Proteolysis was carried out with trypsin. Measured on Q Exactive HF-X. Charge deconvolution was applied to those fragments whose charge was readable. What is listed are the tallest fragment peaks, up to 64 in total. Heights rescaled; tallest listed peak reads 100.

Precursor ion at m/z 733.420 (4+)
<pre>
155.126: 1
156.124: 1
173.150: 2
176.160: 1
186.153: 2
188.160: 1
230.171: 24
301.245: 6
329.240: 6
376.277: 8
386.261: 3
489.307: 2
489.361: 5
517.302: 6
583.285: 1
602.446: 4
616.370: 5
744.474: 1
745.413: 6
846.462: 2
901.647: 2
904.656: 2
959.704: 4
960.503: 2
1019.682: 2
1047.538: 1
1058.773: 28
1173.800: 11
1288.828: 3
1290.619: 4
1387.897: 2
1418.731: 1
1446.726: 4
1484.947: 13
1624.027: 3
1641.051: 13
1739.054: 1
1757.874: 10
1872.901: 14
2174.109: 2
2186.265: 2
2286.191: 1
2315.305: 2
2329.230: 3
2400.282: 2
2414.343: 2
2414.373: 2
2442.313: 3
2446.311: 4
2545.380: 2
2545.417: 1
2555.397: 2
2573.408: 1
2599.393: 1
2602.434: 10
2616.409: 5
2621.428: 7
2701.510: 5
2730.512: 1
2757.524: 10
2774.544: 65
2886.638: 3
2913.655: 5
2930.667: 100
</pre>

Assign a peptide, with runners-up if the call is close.
#1 [TMT6plex]-VGMVETNSQDRPVDDVK[TMT6plex]IIK[TMT6plex] (99%)

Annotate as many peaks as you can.
230.171 (cleaved tag) | 301.245 (a1) | 329.240 (b1) | 376.277 (y1) | 386.261 (b2) | 489.307 (a3) | 489.361 (y2) | 517.302 (b3) | 602.446 (y3) | 616.370 (b4) | 745.413 (b5) | 846.462 (b6) | 959.704 (y4) | 960.503 (b7) | 1047.538 (b8) | 1058.773 (y5) | 1173.800 (y6) | 1288.828 (y7) | 1290.619 (b10) | 1387.897 (y8) | 1418.731 (a11) | 1446.726 (b11) | 1484.947 (y9) | 1624.027 (y10-NH3) | 1641.051 (y10) | 1739.054 (y11-NH3) | 1757.874 (b14) | 1872.901 (b15) | 2186.265 (y15) | 2315.305 (y16) | 2329.230 (b17) | 2414.373 (y17) | 2442.313 (b18) | 2545.417 (y18) | 2555.397 (b19) | 2602.434 (y19) | 2930.667 (precursor)

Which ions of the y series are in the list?
y1, y2, y3, y4, y5, y6, y7, y8, y9, y10, y15, y16, y17, y18 and y19.

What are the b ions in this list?
b1, b2, b3, b4, b5, b6, b7, b8, b10, b11, b14, b15, b17, b18 and b19.